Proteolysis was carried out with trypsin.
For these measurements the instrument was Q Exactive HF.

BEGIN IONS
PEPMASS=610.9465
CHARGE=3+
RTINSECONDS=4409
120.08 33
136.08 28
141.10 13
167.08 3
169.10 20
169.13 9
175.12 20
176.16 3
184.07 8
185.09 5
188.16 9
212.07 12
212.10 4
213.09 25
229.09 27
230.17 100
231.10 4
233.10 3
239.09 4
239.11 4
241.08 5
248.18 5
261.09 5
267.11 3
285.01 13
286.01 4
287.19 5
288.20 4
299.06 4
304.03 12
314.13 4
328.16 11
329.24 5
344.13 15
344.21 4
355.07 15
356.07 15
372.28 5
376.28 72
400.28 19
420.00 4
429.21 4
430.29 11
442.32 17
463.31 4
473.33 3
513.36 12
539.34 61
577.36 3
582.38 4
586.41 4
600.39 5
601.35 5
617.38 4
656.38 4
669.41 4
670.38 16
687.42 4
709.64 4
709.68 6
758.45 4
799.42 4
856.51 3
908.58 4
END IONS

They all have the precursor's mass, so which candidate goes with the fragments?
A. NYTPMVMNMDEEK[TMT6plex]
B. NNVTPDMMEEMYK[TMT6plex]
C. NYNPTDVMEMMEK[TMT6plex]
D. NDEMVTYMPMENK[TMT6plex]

B. For the b and y ions, the match counts are 1 for A, 7 for B, 1 for C and 1 for D.

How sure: 99%
Peak identities: imm(Y) (136.08), b2-NH3 (212.07), b2 (229.09), cleaved tag (230.17), internal TPD (314.13), b3 (328.16), internal PDM (344.13), y1 (376.28), b4 (429.21), y2 (539.34), y3 (670.38), y4 (799.42)